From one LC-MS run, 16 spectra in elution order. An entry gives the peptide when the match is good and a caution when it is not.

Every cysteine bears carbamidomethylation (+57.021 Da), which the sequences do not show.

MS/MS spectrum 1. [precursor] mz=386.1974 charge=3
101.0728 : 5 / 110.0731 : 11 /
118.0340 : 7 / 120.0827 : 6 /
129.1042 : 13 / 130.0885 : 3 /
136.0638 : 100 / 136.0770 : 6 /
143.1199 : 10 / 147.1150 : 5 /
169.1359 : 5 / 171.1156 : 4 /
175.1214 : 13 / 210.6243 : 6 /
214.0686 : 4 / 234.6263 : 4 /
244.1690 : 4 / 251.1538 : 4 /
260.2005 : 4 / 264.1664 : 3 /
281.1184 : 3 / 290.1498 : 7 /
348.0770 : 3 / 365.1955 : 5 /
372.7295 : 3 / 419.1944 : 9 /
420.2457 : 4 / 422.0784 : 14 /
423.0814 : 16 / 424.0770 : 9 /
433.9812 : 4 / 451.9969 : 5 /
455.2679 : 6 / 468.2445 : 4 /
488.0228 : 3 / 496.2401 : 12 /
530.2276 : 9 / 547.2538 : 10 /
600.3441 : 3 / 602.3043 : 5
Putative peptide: LHGGMIQEDR selected as M+1
Estimated probability: 0.99
Close rivals: none close
Modifications: none
Molecular formula: C47H78N16O16S
Intensity explained: 26%
Protein: ATP-dependent RNA helicase DbpA (dbpA, A0AAW9K190)
Position in protein: 273-282
Residues the ladder does not order: L1-H2
Fragment ions:
101.07  immonium Q
110.07  immonium H
175.12  y1
251.15  b2
290.15  y2
365.20  b4
419.19  y3
468.24  a5
496.24  b5
530.23  y4-17
547.25  y4

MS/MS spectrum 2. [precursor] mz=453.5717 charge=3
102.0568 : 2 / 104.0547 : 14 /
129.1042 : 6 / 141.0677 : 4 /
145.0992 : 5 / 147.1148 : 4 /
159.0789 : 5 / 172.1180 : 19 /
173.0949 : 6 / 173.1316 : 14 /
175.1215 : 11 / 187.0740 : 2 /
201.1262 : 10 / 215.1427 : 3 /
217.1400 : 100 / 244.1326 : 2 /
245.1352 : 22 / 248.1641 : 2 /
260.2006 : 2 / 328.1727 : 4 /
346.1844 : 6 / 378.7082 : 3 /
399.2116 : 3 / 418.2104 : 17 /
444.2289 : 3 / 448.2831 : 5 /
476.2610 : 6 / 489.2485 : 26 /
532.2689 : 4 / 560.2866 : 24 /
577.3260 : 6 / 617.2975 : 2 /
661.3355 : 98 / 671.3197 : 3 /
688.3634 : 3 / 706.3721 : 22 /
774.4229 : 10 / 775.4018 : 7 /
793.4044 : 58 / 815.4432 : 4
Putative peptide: GENNKPLEPMTK selected as M+1
Estimated probability: 0.80
Close rivals: none close
Fragment ions:
102.06  immonium E
104.05  immonium M
129.10  y1-18
147.11  y1
159.08  a2
187.07  b2
248.16  y2
476.26  y4
815.44  y7

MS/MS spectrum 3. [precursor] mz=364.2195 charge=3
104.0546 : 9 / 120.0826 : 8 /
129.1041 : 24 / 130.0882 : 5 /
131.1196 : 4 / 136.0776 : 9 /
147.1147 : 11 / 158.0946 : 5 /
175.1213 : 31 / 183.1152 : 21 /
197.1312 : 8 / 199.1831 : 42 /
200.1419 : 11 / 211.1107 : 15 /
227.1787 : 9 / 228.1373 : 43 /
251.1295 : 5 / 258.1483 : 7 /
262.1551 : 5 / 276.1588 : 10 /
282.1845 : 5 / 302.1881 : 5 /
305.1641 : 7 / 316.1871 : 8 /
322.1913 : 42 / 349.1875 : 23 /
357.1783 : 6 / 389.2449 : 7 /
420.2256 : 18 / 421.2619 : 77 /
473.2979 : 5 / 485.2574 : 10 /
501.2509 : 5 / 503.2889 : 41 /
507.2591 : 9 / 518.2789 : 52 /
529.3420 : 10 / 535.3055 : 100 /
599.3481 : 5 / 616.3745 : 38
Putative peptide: IKLDLSASSR selected as M+1
Estimated probability: 0.90
Close rivals: none close
Modifications: none
Molecular formula: C46H84N14O16
Intensity explained: 12%
Protein: Cysteine desulfurase family protein (RAK27_16265, A0AAW9JX89)
Position in protein: 183-192
Residues the ladder does not order: I1-L5
Fragment ions:
158.09  y1-17
175.12  y1
262.16  y2
349.19  y3
420.23  y4
507.26  y5

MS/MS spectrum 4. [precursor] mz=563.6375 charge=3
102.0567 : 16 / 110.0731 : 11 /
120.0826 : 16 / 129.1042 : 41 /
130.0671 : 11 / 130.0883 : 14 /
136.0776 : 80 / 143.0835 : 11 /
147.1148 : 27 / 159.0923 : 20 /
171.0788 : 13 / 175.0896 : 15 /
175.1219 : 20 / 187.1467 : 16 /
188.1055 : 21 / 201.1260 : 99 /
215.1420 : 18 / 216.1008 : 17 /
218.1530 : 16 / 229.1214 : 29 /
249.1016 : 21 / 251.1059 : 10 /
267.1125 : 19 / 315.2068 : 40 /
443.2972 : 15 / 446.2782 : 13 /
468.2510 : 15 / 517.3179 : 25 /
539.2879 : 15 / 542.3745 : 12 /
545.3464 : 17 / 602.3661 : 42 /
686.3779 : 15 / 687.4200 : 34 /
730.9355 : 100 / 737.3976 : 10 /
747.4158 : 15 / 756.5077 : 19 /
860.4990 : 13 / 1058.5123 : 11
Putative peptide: NTTGDQWETLVKPAK selected as M+1
Estimated probability: 0.99
Close rivals: none close
Modifications: none
Molecular formula: C74H118N20O25
Intensity explained: 37%
Protein: S-adenosylmethionine:tRNA ribosyltransferase-isomerase (queA, A0AAW9K4V4)
Position in protein: 87-101
Residues the ladder does not order: N1-T2, G4-E8, T9-L10, V11-K12
Fragment ions:
102.06  immonium E
129.10  y1-18
130.09  y1-17
147.11  y1
159.09  immonium W
188.11  a2
201.13  y2-17
216.10  b2
218.15  y2
315.21  y3
542.37  y5
686.38  y12^2+
756.51  y7

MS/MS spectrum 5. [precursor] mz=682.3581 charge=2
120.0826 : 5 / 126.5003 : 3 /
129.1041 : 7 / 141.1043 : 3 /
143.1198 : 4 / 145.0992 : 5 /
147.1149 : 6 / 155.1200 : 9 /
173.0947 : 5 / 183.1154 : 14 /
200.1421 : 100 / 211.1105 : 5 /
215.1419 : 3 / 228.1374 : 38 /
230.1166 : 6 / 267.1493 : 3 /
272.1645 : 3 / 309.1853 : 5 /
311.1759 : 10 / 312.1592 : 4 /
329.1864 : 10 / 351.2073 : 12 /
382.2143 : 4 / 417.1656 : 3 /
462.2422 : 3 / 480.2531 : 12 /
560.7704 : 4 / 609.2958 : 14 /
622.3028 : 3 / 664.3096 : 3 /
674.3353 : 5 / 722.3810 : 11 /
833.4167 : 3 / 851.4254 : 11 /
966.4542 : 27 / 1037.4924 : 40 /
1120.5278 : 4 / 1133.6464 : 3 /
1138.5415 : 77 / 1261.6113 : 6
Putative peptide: no peptide assigned

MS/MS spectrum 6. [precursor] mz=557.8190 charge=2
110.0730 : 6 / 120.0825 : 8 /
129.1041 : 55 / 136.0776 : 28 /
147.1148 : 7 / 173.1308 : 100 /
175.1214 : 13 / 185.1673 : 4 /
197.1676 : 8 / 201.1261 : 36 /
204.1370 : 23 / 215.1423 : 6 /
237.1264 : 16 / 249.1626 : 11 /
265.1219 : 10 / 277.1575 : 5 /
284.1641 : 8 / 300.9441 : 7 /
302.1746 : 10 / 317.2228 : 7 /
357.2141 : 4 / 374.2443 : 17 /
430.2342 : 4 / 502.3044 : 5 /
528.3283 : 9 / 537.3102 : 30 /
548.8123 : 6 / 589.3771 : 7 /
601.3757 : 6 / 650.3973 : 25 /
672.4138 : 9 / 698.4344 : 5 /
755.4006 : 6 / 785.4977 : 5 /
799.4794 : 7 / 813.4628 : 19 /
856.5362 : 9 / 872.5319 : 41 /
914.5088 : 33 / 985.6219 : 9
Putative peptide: SLTYIYGIGK
Estimated probability: 0.99
Close rivals: none close
Modifications: none
Molecular formula: C53H83N11O15
Precursor mass error: +14.7 ppm
Intensity explained: 73%
Cleavage: one end was not made by the enzyme
Residues the ladder does not order: S1-L2
Fragment ions:
129.10  y1-18
136.08  immonium Y
147.11  y1
173.13  a2
201.13  b2
204.14  y2
215.14  int LT
237.13  int TY-28
249.16  int YI-28
265.12  int TY
277.16  int YI
284.16  b3-18
302.17  b3
317.22  y3
357.21  y4-17
374.24  y4
537.31  y5
548.81  p-18^2+
650.40  y6
813.46  y7
914.51  y8

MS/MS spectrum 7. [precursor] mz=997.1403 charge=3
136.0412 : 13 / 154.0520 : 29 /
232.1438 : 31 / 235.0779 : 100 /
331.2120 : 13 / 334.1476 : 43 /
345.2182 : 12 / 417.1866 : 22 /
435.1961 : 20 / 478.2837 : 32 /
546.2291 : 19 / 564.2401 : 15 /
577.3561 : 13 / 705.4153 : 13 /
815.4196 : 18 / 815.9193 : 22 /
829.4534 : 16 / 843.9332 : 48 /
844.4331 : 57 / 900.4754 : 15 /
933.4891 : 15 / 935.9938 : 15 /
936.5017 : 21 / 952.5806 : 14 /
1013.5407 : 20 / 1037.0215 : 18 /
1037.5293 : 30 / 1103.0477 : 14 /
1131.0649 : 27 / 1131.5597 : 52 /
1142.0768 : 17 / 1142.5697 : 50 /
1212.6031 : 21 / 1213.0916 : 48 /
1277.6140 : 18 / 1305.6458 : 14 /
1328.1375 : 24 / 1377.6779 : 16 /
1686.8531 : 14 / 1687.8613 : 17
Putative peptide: SM[Oxidation]VTEYGMSDALGPVQYEGNHQVFVGR selected as M+2
Estimated probability: 0.98
Close rivals: none close
Modifications: oxidation on M2
Molecular formula: C129H195N35O43S2
Intensity explained: 70%
Protein: ATP-dependent zinc metalloprotease FtsH (ftsH, A0AAW9K6C1)
Position in protein: 540-566
Residues the ladder does not order: S1-M2, G7-M8, S9-D10, P14-Q16, Y17-E18, G19-H21, G26-R27
Fragment ions:
232.14  y2
235.08  b2
331.21  y3
334.15  b3
417.19  b4-18
435.20  b4
478.28  y4
546.23  b5-18
564.24  b5
577.36  y5
705.42  y6
815.42  y14^2+
815.92  y14^2+ 13C
843.93  y15^2+
844.43  y15^2+ 13C
900.48  y16^2+
935.99  y17^2+
936.50  y17^2+ 13C
1013.54  y9
1037.02  y19^2+
1037.53  y19^2+ 13C
1131.06  y21^2+
1131.56  y21^2+ 13C
1305.65  y11
1686.85  y15
1687.86  y15 13C

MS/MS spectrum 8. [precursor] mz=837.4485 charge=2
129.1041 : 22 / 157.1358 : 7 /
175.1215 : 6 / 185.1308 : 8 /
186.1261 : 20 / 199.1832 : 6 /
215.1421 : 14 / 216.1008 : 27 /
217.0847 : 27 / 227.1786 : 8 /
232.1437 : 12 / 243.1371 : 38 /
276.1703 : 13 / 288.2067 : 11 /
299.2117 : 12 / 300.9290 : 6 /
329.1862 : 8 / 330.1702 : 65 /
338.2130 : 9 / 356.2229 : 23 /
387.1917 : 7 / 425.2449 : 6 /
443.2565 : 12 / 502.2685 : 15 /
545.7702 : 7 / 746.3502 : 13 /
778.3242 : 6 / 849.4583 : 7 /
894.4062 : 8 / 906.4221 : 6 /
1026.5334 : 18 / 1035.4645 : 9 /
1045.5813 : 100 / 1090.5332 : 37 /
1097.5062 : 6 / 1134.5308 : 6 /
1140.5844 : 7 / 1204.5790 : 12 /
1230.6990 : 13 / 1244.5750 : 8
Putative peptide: ELILNPVNTEM[Oxidation]DIR selected as M+1
Estimated probability: 0.99
Close rivals: none close
Modifications: oxidation on M11
Molecular formula: C71H121N19O25S
Intensity explained: 29%
Protein: Thymidylate kinase (tmk, A0AAW9JV13)
Position in protein: 52-65
Residues the ladder does not order: E1-L2, P6-V7, N8-D12
Fragment ions:
175.12  y1
215.14  a2
243.14  b2
288.21  y2
338.21  b3-18
356.22  b3
545.77  y9^2+
894.41  y7
1026.53  y9-64
1090.53  y9
1140.58  y10-64
1204.58  y10

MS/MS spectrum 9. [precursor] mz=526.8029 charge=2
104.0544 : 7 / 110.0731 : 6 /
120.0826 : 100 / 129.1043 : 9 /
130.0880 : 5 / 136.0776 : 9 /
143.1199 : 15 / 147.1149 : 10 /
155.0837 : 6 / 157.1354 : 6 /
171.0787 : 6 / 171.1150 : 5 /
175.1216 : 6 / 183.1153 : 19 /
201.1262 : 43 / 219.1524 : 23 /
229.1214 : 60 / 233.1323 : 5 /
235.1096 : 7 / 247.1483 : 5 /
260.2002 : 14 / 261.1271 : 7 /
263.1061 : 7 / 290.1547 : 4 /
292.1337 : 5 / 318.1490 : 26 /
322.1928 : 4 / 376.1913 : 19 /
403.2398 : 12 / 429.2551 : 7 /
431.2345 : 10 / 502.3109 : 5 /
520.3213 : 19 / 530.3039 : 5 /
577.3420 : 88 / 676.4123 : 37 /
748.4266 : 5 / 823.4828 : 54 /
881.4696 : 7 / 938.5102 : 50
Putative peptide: IDFVGPYLK selected as M+1
Estimated probability: 0.99
Close rivals: none close
Modifications: none
Molecular formula: C52H78N10O13
Intensity explained: 84%
Protein: Peptidase U32 family protein (RAK27_03600, A0AAW9JR09)
Position in protein: 72-80
Residues the ladder does not order: P6-Y7
Fragment ions:
120.08  immonium F
129.10  y1-18
130.09  y1-17
136.08  immonium Y
147.11  y1
155.08  int GP
201.13  a2
219.15  int FV-28
229.12  b2
233.13  int PY-28
235.11  int DF-28
247.15  int FV
260.20  y2
261.13  int PY
263.11  int DF
318.15  int GPY
376.19  b3
431.23  int GPYL
502.31  y4-18
520.32  y4
577.34  y5
676.41  y6
823.48  y7
938.51  y8

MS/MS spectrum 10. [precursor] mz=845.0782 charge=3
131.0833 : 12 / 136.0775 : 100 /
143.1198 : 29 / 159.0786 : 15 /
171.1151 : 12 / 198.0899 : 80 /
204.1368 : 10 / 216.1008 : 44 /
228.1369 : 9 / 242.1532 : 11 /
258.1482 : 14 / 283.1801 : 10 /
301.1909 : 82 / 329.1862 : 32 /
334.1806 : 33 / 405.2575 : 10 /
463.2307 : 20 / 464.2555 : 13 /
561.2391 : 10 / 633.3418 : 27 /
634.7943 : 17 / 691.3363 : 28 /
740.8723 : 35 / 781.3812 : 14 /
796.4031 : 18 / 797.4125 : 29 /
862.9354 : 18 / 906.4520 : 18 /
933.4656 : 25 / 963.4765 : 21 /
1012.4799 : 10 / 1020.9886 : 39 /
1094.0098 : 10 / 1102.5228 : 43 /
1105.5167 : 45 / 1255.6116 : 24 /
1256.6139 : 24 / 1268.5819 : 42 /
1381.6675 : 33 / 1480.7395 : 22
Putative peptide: ASGLYDNSMIVLYGDHYGISNSR selected as M+1
Estimated probability: 0.99
Close rivals: none close
Modifications: none
Molecular formula: C110H166N30O37S
Intensity explained: 88%
Protein: LTA synthase family protein (RAK27_01145, A0AAW9K4K4)
Position in protein: 472-494
Residues the ladder does not order: A1-S2, G14-D15, G18-I19, S20-R23
Fragment ions:
131.08  a2
136.08  immonium Y
143.12  int GL-28
159.08  b2
171.12  int GL
198.09  b3-18
216.10  b3
258.15  int SGL
301.19  a4
329.19  b4
334.18  int GLY
463.23  y4
633.34  y6
634.79  y11^2+
691.34  y12^2+
740.87  y13^2+
796.40  y7
797.41  y14^2+
862.94  y15^2+
906.45  y16^2+
933.47  y8
963.48  y17^2+
1012.48  y18-17^2+
1020.99  y18^2+
1094.01  y19-17^2+
1102.52  y19^2+
1105.52  y10
1268.58  y11
1381.67  y12
1480.74  y13

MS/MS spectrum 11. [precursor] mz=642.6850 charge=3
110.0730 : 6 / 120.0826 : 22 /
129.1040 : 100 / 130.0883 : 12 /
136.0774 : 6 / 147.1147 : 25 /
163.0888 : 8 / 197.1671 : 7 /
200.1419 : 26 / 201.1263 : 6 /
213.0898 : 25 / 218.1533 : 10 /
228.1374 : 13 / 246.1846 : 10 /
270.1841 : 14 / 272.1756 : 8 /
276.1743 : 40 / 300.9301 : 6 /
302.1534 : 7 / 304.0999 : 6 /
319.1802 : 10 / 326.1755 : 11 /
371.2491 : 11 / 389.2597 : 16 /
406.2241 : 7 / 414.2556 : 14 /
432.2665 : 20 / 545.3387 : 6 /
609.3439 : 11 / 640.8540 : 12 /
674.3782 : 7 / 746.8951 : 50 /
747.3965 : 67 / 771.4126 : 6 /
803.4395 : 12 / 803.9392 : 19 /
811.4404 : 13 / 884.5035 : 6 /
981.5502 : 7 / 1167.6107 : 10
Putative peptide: not identified

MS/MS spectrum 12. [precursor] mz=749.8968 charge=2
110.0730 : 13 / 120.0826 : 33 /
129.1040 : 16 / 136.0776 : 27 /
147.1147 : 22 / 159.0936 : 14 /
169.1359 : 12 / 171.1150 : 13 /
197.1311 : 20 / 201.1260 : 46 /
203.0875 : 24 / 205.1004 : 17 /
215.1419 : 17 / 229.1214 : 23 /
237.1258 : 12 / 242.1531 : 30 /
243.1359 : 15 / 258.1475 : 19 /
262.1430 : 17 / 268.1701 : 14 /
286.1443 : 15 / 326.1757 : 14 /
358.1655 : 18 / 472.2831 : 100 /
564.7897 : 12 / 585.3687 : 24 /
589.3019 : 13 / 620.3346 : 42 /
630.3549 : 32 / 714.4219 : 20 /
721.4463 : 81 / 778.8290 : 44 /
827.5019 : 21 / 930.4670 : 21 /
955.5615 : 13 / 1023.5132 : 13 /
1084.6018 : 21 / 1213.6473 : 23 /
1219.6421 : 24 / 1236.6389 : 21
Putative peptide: N[Deamidated]GIEEQLELPLDK
Estimated probability: 0.95
Close rivals: none close
Modifications: deamidation on N1
Molecular formula: C65H107N15O25
Precursor mass error: +15.2 ppm
Intensity explained: 34%
Protein: L-lactate dehydrogenase (RAK27_01340, A0AAW9JLM7)
Position in protein: 284-296
Residues the ladder does not order: N1-I3, L7-E8, P10-L11
Fragment ions:
129.10  y1-18
147.11  y1
258.15  a3
262.14  y2
286.14  b3
326.18  int PLD
472.28  y4
585.37  y5
827.50  y7
955.56  y8
1084.60  y9
1213.65  y10
1219.64  b11-18

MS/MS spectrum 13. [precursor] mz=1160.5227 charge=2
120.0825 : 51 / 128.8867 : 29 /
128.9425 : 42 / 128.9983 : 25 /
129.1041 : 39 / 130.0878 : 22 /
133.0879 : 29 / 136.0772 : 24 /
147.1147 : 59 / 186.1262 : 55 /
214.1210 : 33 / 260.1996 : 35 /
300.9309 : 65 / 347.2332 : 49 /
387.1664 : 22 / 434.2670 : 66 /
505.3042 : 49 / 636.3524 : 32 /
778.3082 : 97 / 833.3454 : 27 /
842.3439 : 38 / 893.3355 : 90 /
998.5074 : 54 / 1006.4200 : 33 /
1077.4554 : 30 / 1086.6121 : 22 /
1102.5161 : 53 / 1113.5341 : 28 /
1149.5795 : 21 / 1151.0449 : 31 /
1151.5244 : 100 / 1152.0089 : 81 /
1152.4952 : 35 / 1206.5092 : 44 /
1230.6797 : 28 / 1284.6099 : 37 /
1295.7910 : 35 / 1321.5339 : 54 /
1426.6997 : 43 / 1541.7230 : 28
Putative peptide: DRDEFDDLAEDFNTMASSLK selected as M+1
Estimated probability: 0.99
Close rivals: none close
Modifications: none
Molecular formula: C97H147N25O39S
Intensity explained: 60%
Protein: histidine kinase (RAK27_01160, A0AAW9JX31)
Position in protein: 213-232
Residues the ladder does not order: R2-D3, E4-D6, F12-T14
Fragment ions:
120.08  immonium F
129.10  y1-18
130.09  y1-17
147.11  y1
260.20  y2
347.23  y3
387.17  b3
434.27  y4
505.30  y5
636.35  y6
778.31  b6
833.35  b14-18^2+
842.34  b14^2+
893.34  b7
998.51  y9
1006.42  b8
1077.46  b9
1102.52  y19^2+
1113.53  y10
1206.51  b10
1321.53  b11
1426.70  y13
1541.72  y14

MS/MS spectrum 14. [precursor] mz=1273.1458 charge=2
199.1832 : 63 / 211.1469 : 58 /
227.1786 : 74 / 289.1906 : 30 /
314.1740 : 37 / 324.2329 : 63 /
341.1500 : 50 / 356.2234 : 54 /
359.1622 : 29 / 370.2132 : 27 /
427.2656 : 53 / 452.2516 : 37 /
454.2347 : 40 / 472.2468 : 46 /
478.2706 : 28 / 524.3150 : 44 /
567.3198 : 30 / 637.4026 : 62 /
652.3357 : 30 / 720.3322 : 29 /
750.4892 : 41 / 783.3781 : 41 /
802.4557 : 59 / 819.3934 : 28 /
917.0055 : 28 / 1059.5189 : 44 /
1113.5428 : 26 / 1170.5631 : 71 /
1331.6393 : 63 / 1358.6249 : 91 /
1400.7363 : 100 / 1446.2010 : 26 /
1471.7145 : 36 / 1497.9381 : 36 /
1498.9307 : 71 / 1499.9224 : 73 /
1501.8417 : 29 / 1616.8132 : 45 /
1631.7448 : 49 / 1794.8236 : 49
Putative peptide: LIEAPLIYCLGMGSSGVMAEYAAK selected as M+1
Estimated probability: 0.99
Close rivals: none close
Modifications: only the fixed ones
Molecular formula: C113H182N26O34S3
Intensity explained: 56%
Protein: MurR/RpiR family transcriptional regulator (RAK27_01625, A0AAW9JRZ2)
Position in protein: 107-130
Residues the ladder does not order: G11-M12, S14-V17, A19-E20, A22-K24
Fragment ions:
199.18  a2
211.15  int PL
227.18  b2
289.19  y3
314.17  int IEA
324.23  int PLI
356.22  b3
427.27  b4
452.25  y4
524.32  b5
637.40  b6
652.34  y6
750.49  b7
783.38  y7
1059.52  y20^2+
1113.54  y11
1170.56  y12
1358.62  y14
1471.71  y15
1631.74  y16
1794.82  y17

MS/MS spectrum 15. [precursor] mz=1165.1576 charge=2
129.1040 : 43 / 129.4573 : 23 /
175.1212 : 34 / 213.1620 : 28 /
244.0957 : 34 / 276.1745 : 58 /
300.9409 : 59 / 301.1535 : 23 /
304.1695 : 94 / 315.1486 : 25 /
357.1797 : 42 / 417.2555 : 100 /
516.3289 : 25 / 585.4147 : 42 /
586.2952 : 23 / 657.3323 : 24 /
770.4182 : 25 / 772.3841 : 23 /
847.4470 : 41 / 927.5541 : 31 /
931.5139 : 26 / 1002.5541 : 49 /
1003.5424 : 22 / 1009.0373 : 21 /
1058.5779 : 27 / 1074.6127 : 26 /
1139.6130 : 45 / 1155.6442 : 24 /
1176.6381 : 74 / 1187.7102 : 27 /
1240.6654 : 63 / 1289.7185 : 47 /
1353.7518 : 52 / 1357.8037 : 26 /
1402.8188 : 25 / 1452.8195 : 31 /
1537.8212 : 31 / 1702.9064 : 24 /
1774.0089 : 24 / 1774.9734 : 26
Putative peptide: VLVGSVASYVITHAACDVLVVR selected as M+1
Estimated probability: 0.99
Close rivals: none close
Modifications: only the fixed ones
Molecular formula: C104H174N28O30S
Intensity explained: 31%
Protein: Universal stress protein (RAK27_17375, A0AAW9K0Q5)
Position in protein: 127-148
Residues the ladder does not order: V1-L2, G4-A7, S8-Y9, A15-D17, V18-V21
Fragment ions:
175.12  y1
213.16  b2
585.41  y5
931.51  y8
1002.55  y9
1009.04  y19^2+
1058.58  y20^2+
1139.61  y10
1155.64  p-18^2+
1240.67  y11
1353.75  y12
1452.82  y13
1702.91  y15

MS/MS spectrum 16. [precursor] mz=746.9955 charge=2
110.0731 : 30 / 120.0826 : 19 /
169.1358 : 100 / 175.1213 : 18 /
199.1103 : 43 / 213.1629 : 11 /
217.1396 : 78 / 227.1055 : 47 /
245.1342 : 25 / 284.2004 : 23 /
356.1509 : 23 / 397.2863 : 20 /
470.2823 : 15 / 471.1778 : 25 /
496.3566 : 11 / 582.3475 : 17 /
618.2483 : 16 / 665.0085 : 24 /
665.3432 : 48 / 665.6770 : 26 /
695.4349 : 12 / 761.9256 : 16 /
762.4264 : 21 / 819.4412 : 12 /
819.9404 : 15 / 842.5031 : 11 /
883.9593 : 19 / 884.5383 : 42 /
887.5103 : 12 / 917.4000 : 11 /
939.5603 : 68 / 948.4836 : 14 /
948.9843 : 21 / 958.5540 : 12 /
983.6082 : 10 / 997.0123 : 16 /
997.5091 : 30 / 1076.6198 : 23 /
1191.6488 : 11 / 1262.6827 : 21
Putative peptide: IVAILVPISPMLVK
Estimated probability: 0.70
Close rivals: none close
Fragment ions:
213.16  b2
284.20  b3
397.29  b4
884.54  y8
983.61  y9

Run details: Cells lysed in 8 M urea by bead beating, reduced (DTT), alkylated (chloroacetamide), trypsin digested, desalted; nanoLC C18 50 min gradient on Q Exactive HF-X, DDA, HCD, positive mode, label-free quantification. Experimental condition: material: bacterial cells; medium: meat simulation medium; time: exponential growth phase. Proteolysis was carried out with trypsin. Acquired on Q Exactive HF-X with HCD.